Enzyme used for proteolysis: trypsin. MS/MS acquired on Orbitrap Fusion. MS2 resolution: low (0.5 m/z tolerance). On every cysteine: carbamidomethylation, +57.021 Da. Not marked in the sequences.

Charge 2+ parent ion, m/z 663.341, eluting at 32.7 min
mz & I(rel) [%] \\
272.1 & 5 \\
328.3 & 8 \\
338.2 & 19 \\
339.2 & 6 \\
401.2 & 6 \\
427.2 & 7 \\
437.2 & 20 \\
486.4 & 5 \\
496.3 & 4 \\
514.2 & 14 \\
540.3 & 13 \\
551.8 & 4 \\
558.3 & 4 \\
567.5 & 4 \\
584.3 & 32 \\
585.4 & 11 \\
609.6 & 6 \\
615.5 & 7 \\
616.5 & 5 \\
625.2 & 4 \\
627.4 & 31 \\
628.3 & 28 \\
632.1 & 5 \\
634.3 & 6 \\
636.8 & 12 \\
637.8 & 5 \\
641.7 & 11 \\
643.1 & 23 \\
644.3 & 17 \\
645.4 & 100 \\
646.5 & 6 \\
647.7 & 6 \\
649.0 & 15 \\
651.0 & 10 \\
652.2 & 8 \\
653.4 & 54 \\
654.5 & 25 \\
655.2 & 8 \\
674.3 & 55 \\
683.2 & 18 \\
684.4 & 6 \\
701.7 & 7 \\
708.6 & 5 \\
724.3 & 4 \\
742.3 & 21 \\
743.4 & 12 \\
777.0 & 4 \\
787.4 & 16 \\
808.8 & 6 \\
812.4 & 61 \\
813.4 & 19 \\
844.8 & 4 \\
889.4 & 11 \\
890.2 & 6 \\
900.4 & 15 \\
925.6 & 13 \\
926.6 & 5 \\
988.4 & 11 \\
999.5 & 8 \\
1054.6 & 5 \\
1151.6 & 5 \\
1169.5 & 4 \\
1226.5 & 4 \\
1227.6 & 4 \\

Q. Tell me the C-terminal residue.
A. Arginine (R).

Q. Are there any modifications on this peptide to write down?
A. No reportable modification.

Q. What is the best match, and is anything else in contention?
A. VGDEIEVFVYR
Estimated probability: 0.99

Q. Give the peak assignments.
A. 272.1 is b3 | 338.2 is y2 | 401.2 is b4 | 437.2 is y3 | 496.3 is b5-18 | 514.2 is b5 | 584.3 is y4 | 625.2 is b6-18 | 655.2 is prec-17(2+) | 683.2 is y5 | 684.4 is y5 M+1 | 724.3 is b7-18 | 742.3 is b7 | 743.4 is b7 M+1 | 812.4 is y6 | 813.4 is y6 M+1 | 889.4 is b8 | 890.2 is b8 M+1 | 925.6 is y7 | 926.6 is y7 M+1 | 988.4 is b9 | 1054.6 is y8 | 1169.5 is y9 | 1226.5 is y10

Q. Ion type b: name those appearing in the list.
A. b3, b4, b5, b7, b8 and b9.

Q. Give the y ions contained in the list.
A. y2, y3, y4, y5, y6, y7, y8, y9 and y10.